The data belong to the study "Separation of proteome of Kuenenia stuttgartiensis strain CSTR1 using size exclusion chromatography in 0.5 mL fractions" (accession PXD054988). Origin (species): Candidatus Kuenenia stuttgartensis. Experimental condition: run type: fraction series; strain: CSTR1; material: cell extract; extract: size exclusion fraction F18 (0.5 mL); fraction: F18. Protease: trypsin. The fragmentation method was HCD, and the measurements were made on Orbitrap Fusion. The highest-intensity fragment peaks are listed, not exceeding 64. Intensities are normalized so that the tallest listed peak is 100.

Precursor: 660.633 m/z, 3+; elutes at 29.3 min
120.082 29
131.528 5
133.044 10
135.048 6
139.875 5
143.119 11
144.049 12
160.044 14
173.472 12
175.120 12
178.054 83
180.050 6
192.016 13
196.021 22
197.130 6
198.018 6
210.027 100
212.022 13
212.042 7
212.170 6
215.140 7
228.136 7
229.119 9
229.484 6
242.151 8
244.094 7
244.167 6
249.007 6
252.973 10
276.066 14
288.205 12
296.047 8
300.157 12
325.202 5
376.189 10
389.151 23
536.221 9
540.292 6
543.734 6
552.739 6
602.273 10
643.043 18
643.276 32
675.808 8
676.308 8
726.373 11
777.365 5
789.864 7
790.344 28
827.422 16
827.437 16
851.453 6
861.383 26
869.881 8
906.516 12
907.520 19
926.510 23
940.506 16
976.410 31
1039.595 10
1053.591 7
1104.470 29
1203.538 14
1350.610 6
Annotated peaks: y5 (643.28), y8 (976.41), F immonium (120.08), y9 (1104.47), y6 (790.34), y7 (861.38), int. LC(cam)D (389.15), y10 (1203.54), y1 (175.12), int. DLF (376.19), C(cam) immonium (133.04), y10++ (602.27), int. C(cam)DLF (536.22), y14++ (869.88), y11++ iso1 (676.31), b3 (242.15), y11++ (675.81), y13++ (789.86), y9++ (552.74), y11 (1350.61), y9-H2O++ (543.73), b7 (777.37)
First choice: AGLC(cam)DLFVQDAFGNC(cam)HR (very strong)
Modified residues: carbamidomethylation on C4 and carbamidomethylation on C15; Molecular formula: C84H126N26O26S2; Monoisotopic mass: 1978.8778 Da; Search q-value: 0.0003; Protein match: Phosphoglycerate kinase (Pgk, Q1PZ80); Taxon: Kuenenia stuttgartiensis; Neutral mass: 1978.877 Da